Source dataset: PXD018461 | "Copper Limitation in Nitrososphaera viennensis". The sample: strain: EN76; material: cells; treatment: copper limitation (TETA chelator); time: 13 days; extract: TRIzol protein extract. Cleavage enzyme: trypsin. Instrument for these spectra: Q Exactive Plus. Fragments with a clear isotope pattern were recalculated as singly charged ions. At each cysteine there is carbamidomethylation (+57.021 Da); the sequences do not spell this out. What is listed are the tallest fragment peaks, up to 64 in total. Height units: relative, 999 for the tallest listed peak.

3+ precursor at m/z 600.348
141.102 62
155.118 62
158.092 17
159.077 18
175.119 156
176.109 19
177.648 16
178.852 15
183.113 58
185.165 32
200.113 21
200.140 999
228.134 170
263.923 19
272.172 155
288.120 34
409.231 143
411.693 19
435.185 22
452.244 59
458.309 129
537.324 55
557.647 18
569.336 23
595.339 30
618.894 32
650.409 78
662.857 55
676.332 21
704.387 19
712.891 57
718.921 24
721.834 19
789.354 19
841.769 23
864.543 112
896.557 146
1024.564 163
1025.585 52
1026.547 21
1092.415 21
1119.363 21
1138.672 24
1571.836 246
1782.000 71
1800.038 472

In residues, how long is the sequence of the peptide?
Residue count: 15.

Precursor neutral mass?
The neutral mass is 1798.022 Da, from (m/z − 1.00728) × 3.

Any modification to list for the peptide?
Yes. Modification list: carbamylation on the N-terminus.

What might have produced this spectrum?
1) (carb)-RYAELARPILDAVLR, 0.85
2) something unlisted, 0.15

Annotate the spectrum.
y1-17 = 158.092, y1 = 175.119, b1 = 200.113, b7^2+ = 452.244, y4 = 458.309, y11^2+ = 618.894, b11-17^2+ = 662.857, y8 = 896.557

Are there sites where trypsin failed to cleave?
The number of missed sites is 1: after R1.